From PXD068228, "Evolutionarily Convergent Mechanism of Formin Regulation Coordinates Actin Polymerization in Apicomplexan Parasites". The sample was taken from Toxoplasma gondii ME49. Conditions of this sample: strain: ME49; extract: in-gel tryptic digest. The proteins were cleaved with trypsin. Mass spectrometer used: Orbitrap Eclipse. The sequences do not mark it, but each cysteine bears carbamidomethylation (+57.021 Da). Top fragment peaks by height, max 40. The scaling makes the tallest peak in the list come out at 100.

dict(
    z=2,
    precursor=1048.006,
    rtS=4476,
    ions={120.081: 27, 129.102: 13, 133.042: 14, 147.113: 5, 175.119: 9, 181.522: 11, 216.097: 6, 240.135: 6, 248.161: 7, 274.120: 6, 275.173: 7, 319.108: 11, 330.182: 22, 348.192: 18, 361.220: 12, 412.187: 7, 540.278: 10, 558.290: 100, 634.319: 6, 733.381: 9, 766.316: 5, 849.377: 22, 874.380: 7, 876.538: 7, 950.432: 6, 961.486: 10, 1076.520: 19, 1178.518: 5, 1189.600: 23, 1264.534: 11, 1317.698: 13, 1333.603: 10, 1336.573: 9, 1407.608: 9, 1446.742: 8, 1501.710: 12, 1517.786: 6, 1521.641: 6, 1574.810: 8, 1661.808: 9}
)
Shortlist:
1. GDGGFSGAEKLDEVVASDVSR [firm, 99%]
Formula: C87H139N25O35 | Share of listed intensity explained: 32% | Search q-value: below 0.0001 | Protein match: PGAP1 family protein (TGME49_205040, S8GDV6) | Order taken from the database: G1-F5, E13-V14, A16-D18, V19-S20
Fragment annotation:
120.081 → imm. F
1189.600 → y11
1076.520 → y10
1317.698 → y12
361.220 → y3
961.486 → y9
733.381 → y7
1661.808 → y16
175.119 → y1
1574.810 → y15
1446.742 → y13
634.319 → y6
1517.786 → y14
216.097 → int. SGA